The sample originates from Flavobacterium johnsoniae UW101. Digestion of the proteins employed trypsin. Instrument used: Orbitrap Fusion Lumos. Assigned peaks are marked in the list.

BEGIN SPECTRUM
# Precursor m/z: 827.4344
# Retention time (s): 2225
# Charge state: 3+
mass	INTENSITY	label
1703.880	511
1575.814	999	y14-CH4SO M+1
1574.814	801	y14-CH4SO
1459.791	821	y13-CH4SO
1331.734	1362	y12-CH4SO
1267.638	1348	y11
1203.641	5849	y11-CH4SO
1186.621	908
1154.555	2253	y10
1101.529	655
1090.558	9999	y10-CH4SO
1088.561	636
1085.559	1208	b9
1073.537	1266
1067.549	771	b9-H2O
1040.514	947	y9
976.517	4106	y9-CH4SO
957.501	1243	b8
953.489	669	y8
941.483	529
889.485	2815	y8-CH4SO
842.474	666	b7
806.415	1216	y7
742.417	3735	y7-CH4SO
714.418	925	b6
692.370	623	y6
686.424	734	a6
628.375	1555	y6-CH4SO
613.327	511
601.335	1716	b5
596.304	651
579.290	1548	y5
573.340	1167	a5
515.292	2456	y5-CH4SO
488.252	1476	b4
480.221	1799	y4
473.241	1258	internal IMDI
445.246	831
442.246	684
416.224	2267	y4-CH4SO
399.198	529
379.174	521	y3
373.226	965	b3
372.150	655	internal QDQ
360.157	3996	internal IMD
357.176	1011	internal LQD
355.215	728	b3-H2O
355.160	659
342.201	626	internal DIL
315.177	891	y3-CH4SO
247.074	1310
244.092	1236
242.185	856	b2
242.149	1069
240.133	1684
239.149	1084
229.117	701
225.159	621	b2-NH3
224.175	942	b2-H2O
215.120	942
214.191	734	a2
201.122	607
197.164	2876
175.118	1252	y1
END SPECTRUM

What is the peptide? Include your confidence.
KIMDILQDQKINSFNLVTGM(ox)R (high)

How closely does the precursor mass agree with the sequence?
The calculated m/z comes out at 827.4382, for an error of -4.6 ppm.

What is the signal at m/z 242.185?
The ion b2 gives the peak at m/z 242.185; it corresponds to the first 2 residues (KI), charge 1+.

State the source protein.
Outer membrane transport energization protein ExbD (Fjoh_0492, A5FMP3), residues 184 to 204.